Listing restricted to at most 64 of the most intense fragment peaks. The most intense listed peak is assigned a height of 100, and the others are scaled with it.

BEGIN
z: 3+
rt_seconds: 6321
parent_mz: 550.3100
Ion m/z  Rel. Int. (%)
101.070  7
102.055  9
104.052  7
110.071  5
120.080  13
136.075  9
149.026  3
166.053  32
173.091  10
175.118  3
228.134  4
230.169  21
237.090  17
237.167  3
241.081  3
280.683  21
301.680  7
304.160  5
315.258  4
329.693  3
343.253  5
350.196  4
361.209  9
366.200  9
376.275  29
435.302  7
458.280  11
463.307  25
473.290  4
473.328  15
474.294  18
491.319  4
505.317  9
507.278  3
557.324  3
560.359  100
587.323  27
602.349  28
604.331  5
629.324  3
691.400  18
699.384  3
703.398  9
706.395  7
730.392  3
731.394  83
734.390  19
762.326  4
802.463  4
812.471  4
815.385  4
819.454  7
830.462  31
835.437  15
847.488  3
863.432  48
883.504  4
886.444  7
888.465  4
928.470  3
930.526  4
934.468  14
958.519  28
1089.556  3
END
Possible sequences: {"(+229.16)-MLQEVQMPSK(+229.16)": "99%"}
Mods: a TMT 6/10/11-plex tag on the N-terminus and a TMT 6/10/11-plex tag on K10; Elemental formula: C66[13C]8H127N15[15N]2O20S2; Theoretical neutral mass: 1647.9094 Da; Mass error: -0.7 ppm; Matched intensity: 56%; Source protein: Dipeptidyl peptidase 4 (DPP4, Q9N2I7); Position in protein: 502-511; Protein's organism: Felis catus; Residues whose order the peaks leave open: none
Peaks accounted for: {"y1": 376.28, "y2": 463.31, "y3": 560.36, "y3^2": 280.68, "y4": 691.40, "y5": 819.45, "b1": 361.21, "b2": 474.29, "b3": 602.35, "b4": 731.39, "b5": 830.46, "b6": 958.52, "b7": 1089.56, "a4": 703.40, "a5": 802.46, "a6": 930.53, "internal-VQ": 228.13, "immonium Q": 101.07, "immonium E": 102.06, "immonium M": 104.05, "intact tag": 230.17}

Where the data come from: Species of origin: Felis catus. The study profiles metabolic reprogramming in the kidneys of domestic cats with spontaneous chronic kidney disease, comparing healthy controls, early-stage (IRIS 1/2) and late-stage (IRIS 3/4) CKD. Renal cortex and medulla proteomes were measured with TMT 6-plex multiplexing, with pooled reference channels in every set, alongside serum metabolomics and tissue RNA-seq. Experimental condition: material: kidney cortex. enzyme=trypsin. MS/MS acquired on Orbitrap Fusion Lumos.